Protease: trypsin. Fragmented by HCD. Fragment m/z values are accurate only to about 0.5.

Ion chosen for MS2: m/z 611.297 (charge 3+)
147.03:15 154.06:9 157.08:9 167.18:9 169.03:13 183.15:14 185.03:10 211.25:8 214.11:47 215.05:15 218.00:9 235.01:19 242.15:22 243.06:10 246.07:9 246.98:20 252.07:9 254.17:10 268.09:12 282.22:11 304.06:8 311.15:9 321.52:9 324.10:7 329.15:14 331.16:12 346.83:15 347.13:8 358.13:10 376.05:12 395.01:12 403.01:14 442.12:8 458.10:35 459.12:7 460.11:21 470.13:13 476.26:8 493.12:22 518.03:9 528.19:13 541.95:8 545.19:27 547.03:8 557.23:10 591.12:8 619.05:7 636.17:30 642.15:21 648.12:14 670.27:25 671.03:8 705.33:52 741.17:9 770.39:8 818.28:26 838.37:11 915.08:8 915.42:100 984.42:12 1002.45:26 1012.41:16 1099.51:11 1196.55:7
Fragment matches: 147.03 [y1 +K], 246.07 [y2 +V], 648.12 [y5 +C[Carbamidomethyl]EL], 705.33 [y6 +G], 818.28 [y7 +L], 915.42 [y8 +P], 1002.45 [y9 +S], 1099.51 [y10 +P], 1196.55 [y11 +P], 242.15 [b2 +[Carbamidomethyl]-AL], 329.15 [b3 +S], 476.26 [b4 +M[Oxidation]], 636.17 [b5 +C[Carbamidomethyl]], 984.42 [y9-H2O], 311.15 [b3-H2O], 214.11 [a2], 458.10 [y8²⁺ or b4-H2O]
Peptide call: [Carbamidomethyl]-ALSM[Oxidation]C[Carbamidomethyl]PPSPLGC[Carbamidomethyl]ELVK, probability 65%